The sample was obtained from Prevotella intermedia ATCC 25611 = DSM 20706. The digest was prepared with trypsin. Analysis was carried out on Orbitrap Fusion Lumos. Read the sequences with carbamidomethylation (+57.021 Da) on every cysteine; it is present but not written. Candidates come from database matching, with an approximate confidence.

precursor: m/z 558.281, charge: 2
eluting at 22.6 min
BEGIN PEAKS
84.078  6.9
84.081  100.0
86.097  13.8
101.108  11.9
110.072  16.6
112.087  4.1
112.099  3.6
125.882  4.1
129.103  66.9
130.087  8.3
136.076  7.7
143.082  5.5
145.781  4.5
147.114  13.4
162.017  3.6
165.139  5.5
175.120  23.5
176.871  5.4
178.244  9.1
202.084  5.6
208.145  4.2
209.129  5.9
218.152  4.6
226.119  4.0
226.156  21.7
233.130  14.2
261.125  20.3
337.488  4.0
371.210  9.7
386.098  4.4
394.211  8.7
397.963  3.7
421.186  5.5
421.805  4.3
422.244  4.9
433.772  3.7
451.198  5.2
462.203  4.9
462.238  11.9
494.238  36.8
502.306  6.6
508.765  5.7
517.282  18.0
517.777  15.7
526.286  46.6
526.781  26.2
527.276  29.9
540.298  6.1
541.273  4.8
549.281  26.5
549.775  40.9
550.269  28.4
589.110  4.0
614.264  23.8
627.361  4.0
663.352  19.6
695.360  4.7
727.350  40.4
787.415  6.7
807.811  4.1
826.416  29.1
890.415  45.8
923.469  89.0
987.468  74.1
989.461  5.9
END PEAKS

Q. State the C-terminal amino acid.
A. R, arginine.

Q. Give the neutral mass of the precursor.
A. M = (m/z − 1.00728) × 2 = 1114.547 Da.

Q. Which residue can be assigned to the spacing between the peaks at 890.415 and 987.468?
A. The two peaks differ by 97.053; this matches proline (P), residue mass 97.053.

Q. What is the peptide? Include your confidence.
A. KPYIYM(ox)ER
Estimated probability: 99%
Other candidates: none found

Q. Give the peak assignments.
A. 175.120 = y1, 451.198 = y3, 614.264 = y4, 727.350 = y5, 890.415 = y6, 987.468 = y7, 494.238 = y7^2, 226.156 = b2, 502.306 = b4, 550.269 = y4-CH4SO, 663.352 = y5-CH4SO, 826.416 = y6-CH4SO, 923.469 = y7-CH4SO, 462.238 = y7-CH4SO^2, 208.145 = b2-H2O, 209.129 = b2-NH3, 371.210 = b3-H2O, 101.108 = a1, 526.286 = p-CH4SO^2, 549.281 = p-H2O^2, 549.775 = p-NH3^2, 84.081 = imm(K-NH3), 86.097 = imm(L/I), 112.087 = imm(R-NH3), 136.076 = imm(Y)

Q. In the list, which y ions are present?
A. y1, y3, y4, y5, y6 and y7.

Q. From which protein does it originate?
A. Small ribosomal subunit protein uS2 (rpsB, A0A2G9IGJ8), residues 28 to 35.

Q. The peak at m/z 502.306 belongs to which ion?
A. m/z 502.306 represents b4, namely the first 4 residues (KPYI), charge 1+.